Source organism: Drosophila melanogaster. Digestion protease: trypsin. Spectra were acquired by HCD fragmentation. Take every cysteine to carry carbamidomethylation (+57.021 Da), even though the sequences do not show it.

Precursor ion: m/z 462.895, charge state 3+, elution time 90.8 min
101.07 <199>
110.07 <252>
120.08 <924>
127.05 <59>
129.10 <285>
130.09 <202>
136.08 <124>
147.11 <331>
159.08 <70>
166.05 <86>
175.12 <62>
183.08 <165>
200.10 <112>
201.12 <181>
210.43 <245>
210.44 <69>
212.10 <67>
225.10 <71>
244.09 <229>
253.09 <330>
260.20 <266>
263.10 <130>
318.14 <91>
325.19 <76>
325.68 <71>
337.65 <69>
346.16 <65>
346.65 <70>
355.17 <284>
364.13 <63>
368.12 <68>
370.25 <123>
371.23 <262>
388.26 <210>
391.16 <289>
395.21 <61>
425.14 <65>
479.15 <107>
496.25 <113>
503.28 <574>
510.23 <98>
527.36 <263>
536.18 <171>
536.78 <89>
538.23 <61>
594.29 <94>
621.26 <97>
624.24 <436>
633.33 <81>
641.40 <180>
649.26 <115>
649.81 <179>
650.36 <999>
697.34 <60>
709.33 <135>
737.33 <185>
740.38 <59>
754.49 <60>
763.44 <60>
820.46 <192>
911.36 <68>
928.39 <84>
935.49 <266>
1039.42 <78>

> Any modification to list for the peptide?
Nope.

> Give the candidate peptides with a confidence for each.
AQDHDGIFDQLK
Posterior probability: 99%
Close rivals: none in contention

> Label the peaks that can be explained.
imm. Q 101.07
imm. H 110.07
imm. F 120.08
y1-H2O 129.10
y1-NH3 130.09
y1 147.11
b2-NH3 183.08
b2 200.10
internal DH-CO 225.10
internal QD 244.09
internal DH 253.09
y2 260.20
internal FD 263.10
y5^2+ 325.68
internal DHD 368.12
y3-H2O 370.25
y3-NH3 371.23
y3 388.26
internal FDQ 391.16
internal DHDG 425.14
y4 503.28
y9^2+ 536.78
y10^2+ 594.29
b6 624.24
y11-NH3^2+ 649.81
y5 650.36
a7 709.33
b7 737.33
y6 763.44
y7 820.46
y8 935.49

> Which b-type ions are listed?
b2, b6 and b7.

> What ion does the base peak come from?
Ion y5 is the peak at m/z 650.36: the last 5 residues (FDQLK), charge 1+.

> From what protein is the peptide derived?
Dynamin-like GTPase OPA1, mitochondrial (Opa1, A1Z9N0), residues 702 to 713 (shared; other genes: 1).